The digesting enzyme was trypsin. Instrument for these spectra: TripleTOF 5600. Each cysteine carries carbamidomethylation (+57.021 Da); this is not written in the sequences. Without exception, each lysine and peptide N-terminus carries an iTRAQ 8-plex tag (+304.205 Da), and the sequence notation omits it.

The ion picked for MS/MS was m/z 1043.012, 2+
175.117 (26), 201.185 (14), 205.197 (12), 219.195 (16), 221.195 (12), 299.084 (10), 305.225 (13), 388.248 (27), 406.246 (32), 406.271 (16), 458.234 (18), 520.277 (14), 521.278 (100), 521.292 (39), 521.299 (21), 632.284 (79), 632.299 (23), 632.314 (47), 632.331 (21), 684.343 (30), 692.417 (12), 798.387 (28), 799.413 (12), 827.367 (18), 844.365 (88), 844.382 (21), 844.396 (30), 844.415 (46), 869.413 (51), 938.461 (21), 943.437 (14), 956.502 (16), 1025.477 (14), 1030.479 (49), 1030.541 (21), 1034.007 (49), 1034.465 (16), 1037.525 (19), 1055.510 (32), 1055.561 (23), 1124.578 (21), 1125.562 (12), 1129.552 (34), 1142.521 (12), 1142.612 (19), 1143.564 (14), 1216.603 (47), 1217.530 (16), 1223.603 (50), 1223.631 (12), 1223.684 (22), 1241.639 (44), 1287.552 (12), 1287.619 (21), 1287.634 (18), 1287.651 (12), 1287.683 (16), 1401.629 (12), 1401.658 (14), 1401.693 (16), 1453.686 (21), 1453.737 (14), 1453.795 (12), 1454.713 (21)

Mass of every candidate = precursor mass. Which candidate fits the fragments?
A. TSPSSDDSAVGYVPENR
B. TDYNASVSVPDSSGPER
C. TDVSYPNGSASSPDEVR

Option: B; peptide: TDYNASVSVPDSSGPER. Count the b and y ions that match: 1 for A, 16 for B and 2 for C.

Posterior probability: 99%
Assignments: b5 (869.413), p-H2O^2 (1034.007), y10 (1030.479), y12 (1216.603), b9 (1241.639), b2 (521.292), y11 (1129.552), b3 (684.343), b4 (798.387), y1 (175.117), y6 (632.299), y8 (844.382), b6-H2O (938.461), y13 (1287.619), b11 (1453.686), b7-H2O (1037.525), y8-NH3 (827.367), y4 (458.234), y9 (943.437), y14 (1401.658), b9-H2O (1223.631)